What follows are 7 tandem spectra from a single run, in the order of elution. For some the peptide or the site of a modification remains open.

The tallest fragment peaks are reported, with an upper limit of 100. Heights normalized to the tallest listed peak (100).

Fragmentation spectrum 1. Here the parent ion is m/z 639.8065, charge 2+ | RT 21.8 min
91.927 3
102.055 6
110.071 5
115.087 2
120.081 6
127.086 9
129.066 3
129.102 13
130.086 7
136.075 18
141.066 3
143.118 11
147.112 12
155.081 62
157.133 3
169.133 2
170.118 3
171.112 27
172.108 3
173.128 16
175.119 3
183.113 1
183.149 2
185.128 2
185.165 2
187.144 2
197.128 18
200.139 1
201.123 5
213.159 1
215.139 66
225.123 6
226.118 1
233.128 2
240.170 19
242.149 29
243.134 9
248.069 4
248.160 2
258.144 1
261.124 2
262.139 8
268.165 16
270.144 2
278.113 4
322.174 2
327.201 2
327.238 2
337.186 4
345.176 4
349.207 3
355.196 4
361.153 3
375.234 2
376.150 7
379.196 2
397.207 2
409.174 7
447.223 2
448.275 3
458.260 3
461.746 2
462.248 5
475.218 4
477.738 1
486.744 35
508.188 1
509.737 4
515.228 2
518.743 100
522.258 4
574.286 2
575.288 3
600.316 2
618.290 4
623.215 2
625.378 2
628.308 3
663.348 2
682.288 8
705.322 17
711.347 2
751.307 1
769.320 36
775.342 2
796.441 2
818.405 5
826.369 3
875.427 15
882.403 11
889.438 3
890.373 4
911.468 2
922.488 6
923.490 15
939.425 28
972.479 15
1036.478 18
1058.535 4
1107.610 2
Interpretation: ELPGIAC[+57.0215]LM[+31.9898]DK
Posterior probability: 85%
Not ruled out: none in contention
Annotation: 102.055 a1, 129.102 y1-H2O, 130.086 y1-NH3, 147.112 y1, 215.139 a2, 225.123 b2-H2O, 242.149 internal GIA, 243.134 b2, 262.139 y2, 268.165 internal LPG, 322.174 b3-H2O, 379.196 b4-H2O, 397.207 b4, 508.188 internal AC[+57.0215]LM[+31.9898], 509.737 y9-H2O++, 518.743 y9++, 575.288 y10++, 751.307 y6-H2O, 769.320 y6, 882.403 y7, 939.425 y8, 1036.478 y9

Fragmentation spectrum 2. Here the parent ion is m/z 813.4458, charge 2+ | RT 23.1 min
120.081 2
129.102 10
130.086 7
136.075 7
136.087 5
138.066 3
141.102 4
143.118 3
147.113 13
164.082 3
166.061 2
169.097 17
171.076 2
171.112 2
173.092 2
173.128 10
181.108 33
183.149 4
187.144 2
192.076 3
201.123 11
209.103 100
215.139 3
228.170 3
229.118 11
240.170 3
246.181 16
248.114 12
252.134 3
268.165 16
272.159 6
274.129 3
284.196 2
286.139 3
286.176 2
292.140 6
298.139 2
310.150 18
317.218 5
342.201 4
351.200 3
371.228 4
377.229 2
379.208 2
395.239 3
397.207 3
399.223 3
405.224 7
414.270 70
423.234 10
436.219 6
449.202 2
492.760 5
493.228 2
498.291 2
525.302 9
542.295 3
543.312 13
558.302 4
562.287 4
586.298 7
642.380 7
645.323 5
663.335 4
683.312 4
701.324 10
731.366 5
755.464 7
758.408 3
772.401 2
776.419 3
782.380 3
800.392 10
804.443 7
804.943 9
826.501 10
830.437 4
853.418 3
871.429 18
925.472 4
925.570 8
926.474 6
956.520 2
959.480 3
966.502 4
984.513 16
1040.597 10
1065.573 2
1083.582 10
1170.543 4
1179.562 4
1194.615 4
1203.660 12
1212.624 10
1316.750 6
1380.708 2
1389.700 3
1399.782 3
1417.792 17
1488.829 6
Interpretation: none found

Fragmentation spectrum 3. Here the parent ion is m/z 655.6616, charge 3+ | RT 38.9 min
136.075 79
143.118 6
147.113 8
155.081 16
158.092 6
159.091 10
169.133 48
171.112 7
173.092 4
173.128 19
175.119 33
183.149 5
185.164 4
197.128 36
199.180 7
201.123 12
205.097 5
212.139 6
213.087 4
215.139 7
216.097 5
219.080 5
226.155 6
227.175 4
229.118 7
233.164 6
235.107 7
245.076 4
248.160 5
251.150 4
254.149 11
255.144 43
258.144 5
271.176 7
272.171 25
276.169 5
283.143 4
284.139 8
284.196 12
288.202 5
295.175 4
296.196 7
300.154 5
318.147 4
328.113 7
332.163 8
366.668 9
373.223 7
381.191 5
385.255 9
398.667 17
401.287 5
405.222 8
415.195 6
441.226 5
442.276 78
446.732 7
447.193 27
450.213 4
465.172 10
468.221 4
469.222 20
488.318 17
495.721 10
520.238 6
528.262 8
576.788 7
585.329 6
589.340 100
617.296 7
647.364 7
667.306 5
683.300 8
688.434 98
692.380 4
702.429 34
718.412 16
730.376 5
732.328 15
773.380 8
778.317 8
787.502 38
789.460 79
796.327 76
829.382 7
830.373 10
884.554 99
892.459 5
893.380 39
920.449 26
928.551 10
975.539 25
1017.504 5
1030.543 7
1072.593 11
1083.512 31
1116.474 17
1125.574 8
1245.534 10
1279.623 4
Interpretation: unknown

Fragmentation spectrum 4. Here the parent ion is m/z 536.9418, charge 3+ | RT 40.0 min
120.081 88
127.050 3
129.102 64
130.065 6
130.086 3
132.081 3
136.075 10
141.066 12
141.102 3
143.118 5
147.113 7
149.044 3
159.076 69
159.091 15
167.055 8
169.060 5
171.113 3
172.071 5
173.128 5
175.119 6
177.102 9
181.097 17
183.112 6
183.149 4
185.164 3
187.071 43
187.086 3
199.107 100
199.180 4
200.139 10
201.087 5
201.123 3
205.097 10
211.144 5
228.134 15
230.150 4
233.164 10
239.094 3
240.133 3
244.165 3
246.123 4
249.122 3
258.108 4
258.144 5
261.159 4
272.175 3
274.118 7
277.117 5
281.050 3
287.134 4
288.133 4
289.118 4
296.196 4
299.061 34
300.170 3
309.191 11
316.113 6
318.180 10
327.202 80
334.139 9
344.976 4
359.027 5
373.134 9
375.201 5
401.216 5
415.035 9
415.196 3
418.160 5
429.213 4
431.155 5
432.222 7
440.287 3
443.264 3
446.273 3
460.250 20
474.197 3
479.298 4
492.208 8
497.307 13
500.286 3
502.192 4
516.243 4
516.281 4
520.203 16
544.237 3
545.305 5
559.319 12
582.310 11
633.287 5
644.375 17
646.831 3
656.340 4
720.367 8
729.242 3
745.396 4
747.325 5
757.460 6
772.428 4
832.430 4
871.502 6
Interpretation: DAEGFINLFGLPM[+57.0215]K
Posterior probability: 75%
Not ruled out: none in contention
Annotation: 120.081 imm(F), 129.102 y1-H2O, 130.086 y1-NH3, 147.113 y1, 159.076 a2, 169.060 b2-H2O, 187.071 b2, 258.108 internal AEG, 316.113 b3, 318.180 internal GFI, 334.139 internal EGF, 373.134 b4, 375.201 y6++, 415.196 y3-NH3, 432.222 y3, 492.208 a5, 502.192 b5-H2O, 520.203 b5, 545.305 y4, 633.287 b6, 747.325 b7

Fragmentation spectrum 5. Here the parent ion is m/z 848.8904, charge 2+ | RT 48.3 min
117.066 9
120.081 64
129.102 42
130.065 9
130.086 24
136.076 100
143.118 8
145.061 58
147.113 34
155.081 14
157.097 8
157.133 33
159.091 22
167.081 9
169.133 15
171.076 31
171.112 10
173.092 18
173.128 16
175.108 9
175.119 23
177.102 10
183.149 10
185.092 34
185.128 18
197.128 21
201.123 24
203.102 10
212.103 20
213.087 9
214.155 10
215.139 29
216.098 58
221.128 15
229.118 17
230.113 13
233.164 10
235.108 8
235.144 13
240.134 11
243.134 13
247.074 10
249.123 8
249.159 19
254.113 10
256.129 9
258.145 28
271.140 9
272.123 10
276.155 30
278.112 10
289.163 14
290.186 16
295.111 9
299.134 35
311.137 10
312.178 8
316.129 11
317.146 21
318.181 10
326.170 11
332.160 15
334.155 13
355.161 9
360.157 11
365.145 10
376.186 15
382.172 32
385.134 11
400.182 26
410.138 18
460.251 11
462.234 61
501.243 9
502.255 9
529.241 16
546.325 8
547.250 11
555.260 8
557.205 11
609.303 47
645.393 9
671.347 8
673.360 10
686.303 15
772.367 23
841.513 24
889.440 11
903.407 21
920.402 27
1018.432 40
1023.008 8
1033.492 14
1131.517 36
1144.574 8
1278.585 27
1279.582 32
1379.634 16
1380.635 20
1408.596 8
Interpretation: SGATTFLDMYFWEK isolated at M+1
Posterior probability: 99%
Not ruled out: none in contention
Annotation: 117.066 a2, 120.081 imm(F), 129.102 y1-H2O, 130.086 y1-NH3, 136.076 imm(Y), 145.061 b2, 147.113 y1, 155.081 internal AT-H2O, 159.091 imm(W), 173.092 internal AT, 175.108 internal TT-CO, 185.092 internal TT-H2O, 201.123 internal LD-CO, 203.102 internal TT, 212.103 internal GAT-H2O, 216.098 b3, 221.128 internal TF-CO, 229.118 internal LD, 230.113 internal GAT, 247.074 internal DM, 249.123 internal TF, 258.145 y2-H2O, 276.155 y2, 295.111 internal MY, 299.134 b4-H2O, 311.137 internal YF, 316.129 internal WE, 317.146 b4, 334.155 internal FW, 360.157 internal LDM, 376.186 internal FLD, 400.182 b5-H2O, 410.138 internal DMY, 462.234 y3, 547.250 b6-H2O, 557.205 internal DMYF, 609.303 y4, 772.367 y5, 903.407 y6, 1018.432 y7, 1131.517 y8, 1278.585 y9, 1279.582 y9 13C, 1379.634 y10, 1380.635 y10 13C

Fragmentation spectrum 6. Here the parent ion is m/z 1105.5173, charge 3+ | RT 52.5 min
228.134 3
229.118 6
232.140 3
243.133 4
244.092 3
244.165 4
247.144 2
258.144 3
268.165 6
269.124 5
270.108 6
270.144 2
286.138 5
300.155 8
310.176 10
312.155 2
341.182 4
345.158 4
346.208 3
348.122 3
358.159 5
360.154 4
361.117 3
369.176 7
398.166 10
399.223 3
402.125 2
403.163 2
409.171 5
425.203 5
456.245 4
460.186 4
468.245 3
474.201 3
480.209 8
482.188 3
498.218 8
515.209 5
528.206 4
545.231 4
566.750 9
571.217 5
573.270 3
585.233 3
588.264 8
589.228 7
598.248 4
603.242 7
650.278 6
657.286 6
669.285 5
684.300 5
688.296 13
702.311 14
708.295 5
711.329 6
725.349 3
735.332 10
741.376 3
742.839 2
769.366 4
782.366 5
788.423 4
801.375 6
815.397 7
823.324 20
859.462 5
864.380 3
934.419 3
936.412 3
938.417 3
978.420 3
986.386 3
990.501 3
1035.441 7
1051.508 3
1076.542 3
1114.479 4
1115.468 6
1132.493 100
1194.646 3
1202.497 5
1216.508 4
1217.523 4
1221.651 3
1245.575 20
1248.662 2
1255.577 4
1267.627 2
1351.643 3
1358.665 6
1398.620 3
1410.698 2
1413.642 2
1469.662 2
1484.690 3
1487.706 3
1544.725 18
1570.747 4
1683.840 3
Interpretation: EVEC[+71.0371]AVLGNDDPVASTVGEIIPGNEFYDYK
Posterior probability: 75%
Not ruled out: none in contention
Annotation: 229.118 b2, 243.133 internal EI, 244.092 internal NE, 258.144 internal VAS, 268.165 internal PVA, 269.124 internal PGN, 286.138 internal VGE, 300.155 internal GEI, 310.176 y2, 312.155 internal DPV, 345.158 internal C[+71.0371]AV, 358.159 b3, 398.166 internal PGNE, 399.223 internal VGEI, 402.125 internal GNDD, 403.163 internal VEC[+71.0371], 425.203 y3, 456.245 internal PVAST, 474.201 internal VEC[+71.0371]A, 545.231 internal PGNEF, 566.750 y9++, 585.233 b5-H2O, 588.264 y4, 589.228 internal FYDY, 603.242 b5, 684.300 b6-H2O, 702.311 b6, 708.295 internal PGNEFY, 735.332 y5, 815.397 b7, 864.380 y6, 978.420 y7, 1035.441 y8, 1114.479 y9-H2O, 1115.468 y9-NH3, 1132.493 y9, 1216.508 b11, 1245.575 y10, 1358.665 y11, 1487.706 y12, 1544.725 y13

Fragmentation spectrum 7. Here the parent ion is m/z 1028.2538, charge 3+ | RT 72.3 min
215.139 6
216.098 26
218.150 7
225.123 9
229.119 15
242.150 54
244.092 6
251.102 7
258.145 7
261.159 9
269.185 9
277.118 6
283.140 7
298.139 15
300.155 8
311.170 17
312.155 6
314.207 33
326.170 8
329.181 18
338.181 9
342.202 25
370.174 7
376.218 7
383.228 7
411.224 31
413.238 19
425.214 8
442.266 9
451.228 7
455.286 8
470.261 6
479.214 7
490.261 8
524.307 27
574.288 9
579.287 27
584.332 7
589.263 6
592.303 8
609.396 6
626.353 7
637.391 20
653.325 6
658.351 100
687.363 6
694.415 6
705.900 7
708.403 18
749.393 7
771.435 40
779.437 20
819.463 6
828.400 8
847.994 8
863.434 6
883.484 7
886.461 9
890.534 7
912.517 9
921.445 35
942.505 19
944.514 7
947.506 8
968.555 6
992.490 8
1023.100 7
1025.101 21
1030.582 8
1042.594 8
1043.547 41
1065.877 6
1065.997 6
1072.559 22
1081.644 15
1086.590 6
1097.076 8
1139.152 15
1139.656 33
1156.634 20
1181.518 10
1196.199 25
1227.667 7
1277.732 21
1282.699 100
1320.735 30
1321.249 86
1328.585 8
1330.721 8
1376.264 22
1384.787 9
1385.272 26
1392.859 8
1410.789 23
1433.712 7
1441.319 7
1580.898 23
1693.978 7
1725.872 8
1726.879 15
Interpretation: SIIQSYIDILIELGLKPISVDIPANSAAK isolated at M+1
Posterior probability: 98%
Not ruled out: none in contention
Annotation: 218.150 y2, 283.140 internal PAN, 300.155 internal ELG, 311.170 internal IQS-H2O, 314.207 b3, 326.170 internal DIP, 329.181 internal IQS, 342.202 internal IDI, 370.174 internal PANS, 376.218 y4, 413.238 internal IELG, 442.266 b4, 455.286 internal IDIL, 479.214 internal SYID, 490.261 y5, 658.351 y7, 705.900 y14++, 771.435 y8, 886.461 y9, 968.555 y19++, 1025.101 y20++, 1072.559 y11, 1081.644 y21++, 1139.152 y22++, 1139.656 y22++ 13C, 1282.699 y13, 1320.735 y25++, 1376.264 y26-NH3++, 1384.787 y26++, 1410.789 y14, 1441.319 y27++, 1580.898 y16, 1693.978 y17

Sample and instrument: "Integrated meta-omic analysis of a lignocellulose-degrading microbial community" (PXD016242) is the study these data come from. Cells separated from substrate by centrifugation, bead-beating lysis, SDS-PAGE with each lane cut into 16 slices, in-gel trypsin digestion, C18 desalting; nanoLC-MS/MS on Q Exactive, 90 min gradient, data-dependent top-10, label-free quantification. Experimental condition: organism: SEM1b microbial consortium (Ruminiclostridium thermocellum, Coprothermobacter proteolyticus, Methanothermobacter thermautotrophicus and others); material: cells from culture; medium: spruce cellulose medium; time: 18 h. Protease for the digest: trypsin. The fragmentation method was HCD, and the measurements were made on Q Exactive.